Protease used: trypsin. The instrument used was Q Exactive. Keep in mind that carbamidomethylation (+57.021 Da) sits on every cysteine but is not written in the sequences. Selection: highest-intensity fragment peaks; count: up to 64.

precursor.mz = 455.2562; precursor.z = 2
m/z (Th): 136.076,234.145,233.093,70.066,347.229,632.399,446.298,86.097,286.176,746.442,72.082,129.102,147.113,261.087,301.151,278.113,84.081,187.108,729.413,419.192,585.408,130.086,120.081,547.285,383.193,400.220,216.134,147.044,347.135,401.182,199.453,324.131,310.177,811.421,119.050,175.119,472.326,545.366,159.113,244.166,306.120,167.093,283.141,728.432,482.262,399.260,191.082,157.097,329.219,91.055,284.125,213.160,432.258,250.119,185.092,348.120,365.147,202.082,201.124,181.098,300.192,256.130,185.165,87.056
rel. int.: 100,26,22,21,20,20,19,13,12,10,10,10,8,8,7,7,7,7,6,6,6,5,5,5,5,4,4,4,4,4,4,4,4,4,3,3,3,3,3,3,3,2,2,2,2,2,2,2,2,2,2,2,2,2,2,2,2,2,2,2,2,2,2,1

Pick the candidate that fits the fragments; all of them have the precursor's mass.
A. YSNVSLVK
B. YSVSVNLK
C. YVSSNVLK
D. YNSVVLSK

YNSVVLSK, listed as D. Compare the matched b and y ions: 5 for A, 2 for B, 2 for C and 9 for D.

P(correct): 99%
Peak labels:
imm V 72.082
imm K-NH3 84.081
imm L/I 86.097
imm N 87.056
y1-H2O+ 129.102
y1-NH3+ 130.086
imm Y 136.076
y1+ 147.113
int SV-CO 159.113
int VL-CO 185.165
int SV 187.108
int LS 201.124
int NS 202.082
int VL 213.160
y2-H2O+ 216.134
y2+ 234.145
a2+ 250.119
b2-NH3+ 261.087
b2+ 278.113
int NSV-H2O 283.141
int SVV 286.176
int VLS 300.192
int NSV 301.151
y3-H2O+ 329.219
b3-H2O+ 347.135
y3+ 347.229
b3-NH3+ 348.120
b3+ 365.147
int SVVL 399.260
int NSVV 400.220
y4+ 446.298
y5+ 545.366
y6+ 632.399
y7-H2O+ 728.432
y7-NH3+ 729.413
y7+ 746.442